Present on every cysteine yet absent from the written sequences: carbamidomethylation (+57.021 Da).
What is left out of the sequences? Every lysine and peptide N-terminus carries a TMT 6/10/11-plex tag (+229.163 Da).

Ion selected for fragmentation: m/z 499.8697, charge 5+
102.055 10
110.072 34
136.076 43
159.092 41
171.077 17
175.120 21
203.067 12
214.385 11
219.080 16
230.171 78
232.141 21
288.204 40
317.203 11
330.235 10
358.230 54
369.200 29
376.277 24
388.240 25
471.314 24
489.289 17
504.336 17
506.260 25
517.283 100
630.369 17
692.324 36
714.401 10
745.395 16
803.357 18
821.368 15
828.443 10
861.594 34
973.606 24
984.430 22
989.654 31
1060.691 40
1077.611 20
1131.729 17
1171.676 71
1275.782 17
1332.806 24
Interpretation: SAEIDSDDTGGSAAQKQK
Match probability: 0.99
Alternatives: none
Elemental formula: C95[13C]12H178N25[15N]3O39
Calculated monoisotopic mass: 2494.3120 Da
Precursor error: +0.1 ppm
Explained intensity: 43%
Protein's organism: Homo sapiens
Measured neutral mass: 2494.312 Da
Residues whose order the peaks leave open: S6-T9, G11-S12
Fragment ions: 102.055 -> Imm-E; 230.171 -> whole tag; 317.203 -> b1; 376.277 -> y1; 388.240 -> b2; 489.289 -> a3; 504.336 -> y2; 517.283 -> b3; 630.369 -> b4; 745.395 -> b5; 861.594 -> y3; 989.654 -> y4; 1060.691 -> y5; 1131.729 -> y6; 1275.782 -> y8; 1332.806 -> y9

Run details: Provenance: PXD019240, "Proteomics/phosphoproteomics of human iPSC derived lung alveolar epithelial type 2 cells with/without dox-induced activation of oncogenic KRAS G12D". Sampled organism(s): Homo sapiens. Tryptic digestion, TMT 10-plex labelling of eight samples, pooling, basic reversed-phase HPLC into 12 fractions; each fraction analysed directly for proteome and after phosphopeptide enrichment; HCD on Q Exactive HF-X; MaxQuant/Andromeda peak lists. Sample conditions: strain: iPSC line with NKX2-1 GFP and SFTPC tdTomato reporters; material: iPSC-derived alveolar epithelial type 2 cells; genotype: doxycycline-inducible KRAS G12D in AAVS1; extract: whole proteome; tmt mix: doxycycline vs vehicle. Digestion was done with trypsin. Data were collected on Q Exactive HF-X. The peak lists were processed by MaxQuant, which moves fragments of known charge to their 1+ m/z.